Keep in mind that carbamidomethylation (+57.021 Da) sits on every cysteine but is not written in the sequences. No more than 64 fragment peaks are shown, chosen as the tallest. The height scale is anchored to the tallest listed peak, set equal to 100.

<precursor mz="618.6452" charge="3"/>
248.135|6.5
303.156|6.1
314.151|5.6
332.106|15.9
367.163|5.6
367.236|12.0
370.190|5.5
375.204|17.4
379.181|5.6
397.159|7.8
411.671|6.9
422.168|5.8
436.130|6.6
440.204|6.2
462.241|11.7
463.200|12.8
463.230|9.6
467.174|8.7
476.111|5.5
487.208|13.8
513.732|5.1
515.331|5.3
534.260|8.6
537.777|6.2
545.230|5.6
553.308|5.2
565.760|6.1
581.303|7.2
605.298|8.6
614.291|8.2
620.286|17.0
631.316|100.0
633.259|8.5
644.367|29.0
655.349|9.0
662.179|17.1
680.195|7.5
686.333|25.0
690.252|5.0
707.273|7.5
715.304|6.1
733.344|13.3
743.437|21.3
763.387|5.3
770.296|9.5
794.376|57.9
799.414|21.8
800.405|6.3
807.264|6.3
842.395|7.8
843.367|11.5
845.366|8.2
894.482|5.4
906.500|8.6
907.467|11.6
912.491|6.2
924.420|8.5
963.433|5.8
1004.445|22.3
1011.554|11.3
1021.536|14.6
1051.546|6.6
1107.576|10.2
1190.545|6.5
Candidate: CKVDPDQVILSHSPMK, probability 0.90
Modifications: only the fixed ones; Molecular formula: C79H132N22O25S2; Precursor error: -2.0 ppm; Bonds covered: 7 of 15; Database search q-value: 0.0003; Species: Mus musculus; Neutral mass: 1852.914 Da
Matched peaks:
370.190 b3-H2O
375.204 y3
462.241 y4
463.200 b8-NH3++
686.333 y6
715.304 b6
799.414 y7
843.367 b7
894.482 y8-H2O
912.491 y8
924.420 b8-H2O
1011.554 y9

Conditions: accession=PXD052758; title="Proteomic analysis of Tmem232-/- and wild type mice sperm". Sample from Mus musculus. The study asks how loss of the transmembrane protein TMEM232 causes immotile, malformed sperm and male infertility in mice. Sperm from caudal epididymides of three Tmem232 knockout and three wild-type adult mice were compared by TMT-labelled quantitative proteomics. Proteins were cut into peptides with trypsin. Data were collected on timsTOF Pro. The software merged each recognised isotope cluster into one peak at charge 1.